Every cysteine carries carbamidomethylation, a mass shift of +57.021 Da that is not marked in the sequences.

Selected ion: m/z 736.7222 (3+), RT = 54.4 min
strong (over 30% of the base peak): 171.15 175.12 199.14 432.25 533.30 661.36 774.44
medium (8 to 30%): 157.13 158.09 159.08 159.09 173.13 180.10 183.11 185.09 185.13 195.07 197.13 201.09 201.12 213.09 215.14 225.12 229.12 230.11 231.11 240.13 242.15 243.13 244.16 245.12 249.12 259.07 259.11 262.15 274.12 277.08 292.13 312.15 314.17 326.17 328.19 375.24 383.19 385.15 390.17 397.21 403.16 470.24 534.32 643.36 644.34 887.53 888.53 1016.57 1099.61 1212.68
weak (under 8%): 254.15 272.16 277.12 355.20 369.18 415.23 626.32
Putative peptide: VVEFGSLEALM[Oxidation]ELLQTGLSR [secure]
PTMs: oxidation on M11
Chemical formula: C97H162N24O32S
Calculated monoisotopic mass: 2207.1508 Da
Precursor mass error: -2.7 ppm
Intensity explained: 78%
Protein match: Kinesin-like protein KIF12 (KIF12, Q96FN5)
Protein positions: 195-214
Measured neutral mass: 2207.145 Da
Annotation: 175.12 y1 | 262.15 y2 | 375.24 y3 | 432.25 y4 | 533.30 y5 | 661.36 y6 | 774.44 y7 | 887.53 y8 | 1016.57 y9 | 199.14 b2 | 328.19 b3 | 158.09 y1-17 | 245.12 y2-17 | 415.23 y4-17 | 644.34 y6-17 | 1099.61 y10-64 | 1212.68 y11-64 | 171.15 a2 | 157.13 internal AL-28 | 159.08 internal TG | 173.13 internal SL-28 | 183.11 internal SL-18 | 185.13 internal AL | 201.09 internal EA | 201.12 internal SL | 215.14 internal LE-28 | 225.12 internal LE-18 | 229.12 internal VE | 230.11 internal QT | 242.15 internal LQ | 243.13 internal LE | 249.12 internal EF-28 | 254.15 internal TGL-18 | 259.07 internal M[Oxidation]E-18 | 259.11 internal EF-18 | 272.16 internal TGL | 274.12 internal FGS-18 | 277.08 internal M[Oxidation]E | 277.12 internal EF | 292.13 internal FGS | 314.17 internal LEA | 390.17 internal LM[Oxidation]E

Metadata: Taxon: Homo sapiens. Experimental condition: material: urinary exosomes. The sample was digested using trypsin. Fragmentation: HCD.